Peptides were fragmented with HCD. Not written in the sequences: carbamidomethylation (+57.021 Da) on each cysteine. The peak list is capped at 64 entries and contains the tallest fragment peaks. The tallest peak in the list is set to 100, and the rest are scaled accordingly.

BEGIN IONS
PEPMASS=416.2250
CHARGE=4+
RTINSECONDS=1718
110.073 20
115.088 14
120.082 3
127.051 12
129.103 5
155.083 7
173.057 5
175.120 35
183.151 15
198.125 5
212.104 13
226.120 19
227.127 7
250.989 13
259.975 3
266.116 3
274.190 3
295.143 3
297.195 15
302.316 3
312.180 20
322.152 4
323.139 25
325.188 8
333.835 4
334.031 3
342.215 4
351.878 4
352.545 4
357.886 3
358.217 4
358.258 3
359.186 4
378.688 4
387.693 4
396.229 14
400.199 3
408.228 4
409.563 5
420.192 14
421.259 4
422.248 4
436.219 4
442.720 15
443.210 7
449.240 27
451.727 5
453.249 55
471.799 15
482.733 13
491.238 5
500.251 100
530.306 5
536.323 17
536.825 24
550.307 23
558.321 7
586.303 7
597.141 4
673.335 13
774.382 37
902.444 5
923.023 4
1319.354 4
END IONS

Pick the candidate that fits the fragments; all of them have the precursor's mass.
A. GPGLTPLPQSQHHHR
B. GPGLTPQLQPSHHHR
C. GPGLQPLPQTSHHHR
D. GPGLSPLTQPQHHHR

C (GPGLQPLPQTSHHHR). The counts of b and y ions that match are 7 for A, 8 for B, 16 for C and 7 for D.

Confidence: 0.99
Annotated peaks:
mz,ion
500.251,y_8^2+
453.249,b_5
774.382,y_6
175.120,y_1
449.240,y_3
550.307,b_6
312.180,y_2
110.073,Imm-H
226.120,internal QP
442.720,y_7-18^2+
297.195,a_4
396.229,internal PGLQ
212.104,b_3
673.335,y_5
325.188,b_4
586.303,y_4
155.083,b_2
443.210,y_7-17^2+
198.125,internal QP-28
451.727,y_7^2+
902.444,y_7
387.693,y_6^2+
378.688,y_6-18^2+
436.219,b_5-17
333.835,y_8^3+